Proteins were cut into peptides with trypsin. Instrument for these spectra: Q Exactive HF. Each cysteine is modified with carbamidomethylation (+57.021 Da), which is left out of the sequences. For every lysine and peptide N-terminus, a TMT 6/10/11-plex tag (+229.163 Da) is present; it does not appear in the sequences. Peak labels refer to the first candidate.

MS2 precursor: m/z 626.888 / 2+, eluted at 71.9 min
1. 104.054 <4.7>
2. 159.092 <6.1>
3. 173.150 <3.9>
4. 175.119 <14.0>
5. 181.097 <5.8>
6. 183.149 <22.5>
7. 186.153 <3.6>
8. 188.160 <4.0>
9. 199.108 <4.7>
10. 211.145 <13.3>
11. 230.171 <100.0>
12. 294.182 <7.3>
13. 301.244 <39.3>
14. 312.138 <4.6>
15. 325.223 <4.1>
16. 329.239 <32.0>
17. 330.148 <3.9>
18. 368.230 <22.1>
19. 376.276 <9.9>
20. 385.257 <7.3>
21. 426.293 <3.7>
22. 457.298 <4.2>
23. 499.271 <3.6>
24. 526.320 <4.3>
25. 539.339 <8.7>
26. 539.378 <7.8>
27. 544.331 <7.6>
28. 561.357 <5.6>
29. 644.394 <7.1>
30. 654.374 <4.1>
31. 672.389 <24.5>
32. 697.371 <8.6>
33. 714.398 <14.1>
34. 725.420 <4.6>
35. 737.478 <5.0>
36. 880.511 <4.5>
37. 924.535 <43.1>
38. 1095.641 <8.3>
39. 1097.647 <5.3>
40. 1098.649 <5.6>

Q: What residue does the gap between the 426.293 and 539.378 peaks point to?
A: Subtraction gives 113.085, which matches the residue mass of leucine or isoleucine (L/I) (113.084).

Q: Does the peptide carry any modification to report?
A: Negative.

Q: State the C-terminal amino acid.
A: Arginine, written R.

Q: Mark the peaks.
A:
mz,ion
104.054,imm M
175.119,y1
181.097,int PT-H2O
183.149,int PI-CO
199.108,int PT
211.145,int PI
230.171,whole tag
301.244,a1
312.138,int PTM-H2O
329.239,b1
330.148,int PTM
368.230,y3-NH3
385.257,y3
426.293,b2
499.271,y4-NH3
539.378,b3
697.371,y6-NH3
714.398,y6
737.478,b5
924.535,y8

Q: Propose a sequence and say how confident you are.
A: VPIPTMPIR
Assignment confidence: very high, 99%
Apparently also in the isolation window: VAGSQPITVAWYK, 3+, precursor 626.70. Ions: y1 376.276, b3 457.298, y2 539.339, b4 544.331, b5 672.389, y3 725.420